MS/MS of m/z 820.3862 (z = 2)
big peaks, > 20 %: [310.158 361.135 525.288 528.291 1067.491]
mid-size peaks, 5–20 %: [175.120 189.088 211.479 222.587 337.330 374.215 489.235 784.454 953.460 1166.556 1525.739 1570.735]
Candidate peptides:
  STGDIVNYMAVDAQR 90%
Chemical formula: C68H110N20O25S | Monoisotopic mass: 1638.7672 Da | Precursor error: -5.7 ppm | Explained intensity: 35% | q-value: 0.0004 | Protein: Metal resistance protein YCF1 (SMACR_01966, A0A8S8ZFP1) | Location: 417-431 | Taxon: Sordaria macrospora | Observed mass: 1638.758 Da | Stretches of unproven order: S1-T2, G3-D4, Y8-V11, A13-Q14
Labelled peaks:
175.120 → y1
189.088 → b2
361.135 → b4
374.215 → y3
489.235 → y4
953.460 → y8
1067.491 → y9
1166.556 → y10

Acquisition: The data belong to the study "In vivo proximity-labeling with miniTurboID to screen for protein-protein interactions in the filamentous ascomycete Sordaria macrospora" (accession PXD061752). The analysed material came from Sordaria macrospora. Conditions of this sample: material: mycelium, biotin affinity-enriched proteins; medium: Biomalt maize medium. The sample was digested using trypsin. Acquisition instrument: Q Exactive HF. The peak lists were processed by MaxQuant, which moves fragments of known charge to their 1+ m/z.